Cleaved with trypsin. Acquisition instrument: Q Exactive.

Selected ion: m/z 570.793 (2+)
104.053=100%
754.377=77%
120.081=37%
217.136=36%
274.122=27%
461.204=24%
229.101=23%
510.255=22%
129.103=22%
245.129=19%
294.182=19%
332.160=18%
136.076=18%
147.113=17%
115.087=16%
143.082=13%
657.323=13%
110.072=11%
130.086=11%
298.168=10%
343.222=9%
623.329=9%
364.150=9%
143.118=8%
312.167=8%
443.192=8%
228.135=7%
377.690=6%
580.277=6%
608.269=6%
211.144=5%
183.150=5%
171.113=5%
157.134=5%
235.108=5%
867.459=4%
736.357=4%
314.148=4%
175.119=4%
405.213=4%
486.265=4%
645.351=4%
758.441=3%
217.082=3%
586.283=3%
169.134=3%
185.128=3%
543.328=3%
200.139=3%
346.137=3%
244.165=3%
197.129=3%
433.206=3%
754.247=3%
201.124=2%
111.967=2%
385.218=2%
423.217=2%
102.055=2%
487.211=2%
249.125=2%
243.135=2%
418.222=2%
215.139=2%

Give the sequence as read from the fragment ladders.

A neutral mass of 1139.571 Da follows from the precursor at m/z 570.793 with charge 2+.

Here is the y series, read from the C-terminus and starting from water plus a proton (19.018):
y1 147.113: +128.095 = K
y2 294.182: +147.069 = F
y4 510.255: +216.073 = possibly D + T, or E + S
y5 657.323: +147.068 = F
y6 754.377: +97.054 = P
y7 867.459: +113.082 = L/I
End of the y ladder to MH+: 273.12 = possibly C(+57.02) + L/I, or S + W

b series, reading in from the N-terminus, initial value a proton (1.007):
b2 143.082: +142.075 = maybe A + A
b3 274.122: +131.040 = M

Partial sequence: [gap 142.075]MLPF[gap 216.073]FK. Read L as L or I.

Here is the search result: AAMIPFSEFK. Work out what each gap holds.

142.075: AA, 142.074 by calculation
216.073: SE, 216.075 by calculation
The whole peptide comes to 1139.569 Da, against 1139.571 measured.

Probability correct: 0.99
Explained peaks:
102.055 → imm. E
104.053 → imm. M
115.087 → a2
120.081 → imm. F
129.103 → y1-H2O
130.086 → y1-NH3
143.082 → b2
147.113 → y1
183.150 → int. IP-CO
211.144 → int. IP
217.082 → int. SE
217.136 → int. MI-CO
235.108 → int. FS
245.129 → int. MI
274.122 → b3
294.182 → y2
314.148 → int. PFS-H2O
332.160 → int. PFS
346.137 → int. FSE-H2O
364.150 → int. FSE
377.690 → y6 2+
405.213 → y3-H2O
461.204 → int. PFSE
510.255 → y4
608.269 → int. PFSEF
657.323 → y5
754.377 → y6
867.459 → y7